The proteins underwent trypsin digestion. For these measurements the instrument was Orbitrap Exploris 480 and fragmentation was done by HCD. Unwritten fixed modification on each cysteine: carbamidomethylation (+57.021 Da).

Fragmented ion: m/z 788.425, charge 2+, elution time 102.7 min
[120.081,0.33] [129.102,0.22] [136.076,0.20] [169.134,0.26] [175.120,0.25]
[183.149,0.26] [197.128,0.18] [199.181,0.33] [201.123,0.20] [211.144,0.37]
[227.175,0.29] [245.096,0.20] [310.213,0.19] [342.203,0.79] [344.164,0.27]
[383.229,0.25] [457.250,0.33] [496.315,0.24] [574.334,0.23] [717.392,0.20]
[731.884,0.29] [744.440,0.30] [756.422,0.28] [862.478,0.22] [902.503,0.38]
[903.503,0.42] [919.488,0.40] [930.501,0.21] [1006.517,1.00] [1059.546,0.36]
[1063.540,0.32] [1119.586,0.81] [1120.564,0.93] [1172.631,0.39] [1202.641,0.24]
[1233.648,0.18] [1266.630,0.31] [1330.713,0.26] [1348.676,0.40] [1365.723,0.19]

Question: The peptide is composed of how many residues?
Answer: It has 15 residues.

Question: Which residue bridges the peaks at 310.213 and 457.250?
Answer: The spacing of 147.037 matches methionine (M) with oxidation, whose residue mass is 147.035.

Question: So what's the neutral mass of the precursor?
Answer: A neutral mass of 1574.835 Da follows from (m/z − 1.00728) × 2.

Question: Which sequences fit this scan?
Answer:
1) LPVM(+15.99)ISGTITDLSGR: confident

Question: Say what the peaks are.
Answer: 175.120: y1 | 183.149: a2 | 211.144: b2 | 310.213: b3 | 344.164: int(PVM(+15.99)) | 457.250: b4 | 731.884: y14++ | 756.422: p-CH4SO++ | 919.488: y9 | 1006.517: y10 | 1202.641: y12-CH4SO | 1266.630: y12 | 1348.676: y13-NH3 | 1365.723: y13
Probably mixed in: LLDLGCGTGLTGGALR [z=2] - 227.175: b2 | 342.203: b3 | 574.334: y6 | 744.440: y8 | 902.503: y10